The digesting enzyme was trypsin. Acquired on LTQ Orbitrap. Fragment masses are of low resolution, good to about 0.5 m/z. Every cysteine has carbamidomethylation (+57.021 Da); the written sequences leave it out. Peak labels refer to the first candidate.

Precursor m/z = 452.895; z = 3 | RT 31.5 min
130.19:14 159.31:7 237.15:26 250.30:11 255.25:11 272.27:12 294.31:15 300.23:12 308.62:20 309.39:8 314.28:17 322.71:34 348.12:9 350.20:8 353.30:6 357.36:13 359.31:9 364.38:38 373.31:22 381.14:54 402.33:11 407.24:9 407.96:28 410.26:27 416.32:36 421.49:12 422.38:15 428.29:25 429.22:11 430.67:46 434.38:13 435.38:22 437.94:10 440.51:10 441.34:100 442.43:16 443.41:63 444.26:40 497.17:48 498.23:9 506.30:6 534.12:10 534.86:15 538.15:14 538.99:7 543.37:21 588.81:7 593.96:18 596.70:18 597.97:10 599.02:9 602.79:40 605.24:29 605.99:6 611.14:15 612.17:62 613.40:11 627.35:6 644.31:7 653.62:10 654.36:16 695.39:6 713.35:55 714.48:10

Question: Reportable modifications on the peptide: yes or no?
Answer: Yes, report a heavy SILAC label on K1 and a heavy SILAC label on K11.

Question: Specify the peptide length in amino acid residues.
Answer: 11 amino acid residues.

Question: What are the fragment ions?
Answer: y3 +AEK(+6.02) (353.30) | y4 +G (410.26) | y5 +S (497.17) | y7 +TD (713.35) | y7^2 (357.36) | y9^2 +WW (543.37) | b2 +K(+6.02)H (272.27) | b4 +WW (644.31) | b4^2 (322.71) | b5^2 +T (373.31) | b6^2 +D (430.67) | b9^2 +SGA (538.15) | b10^2 +E (602.79) | y7-H2O (695.39) | b4-NH3 (627.35) | b5-H2O^2 (364.38) | y6 or y10^2 (612.17) | y5 M+1 (498.23) | y7 M+1 (714.48)

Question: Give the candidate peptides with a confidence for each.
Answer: K(+6.02)HWWTDSGAEK(+6.02) 99%

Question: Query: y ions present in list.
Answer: y3, y4, y5, y7 and y9.

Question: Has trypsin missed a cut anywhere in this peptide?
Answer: Zero missed sites.

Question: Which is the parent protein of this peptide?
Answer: Collagen alpha-1(III) chain (Col3a1, P08121), residues 1311 to 1321.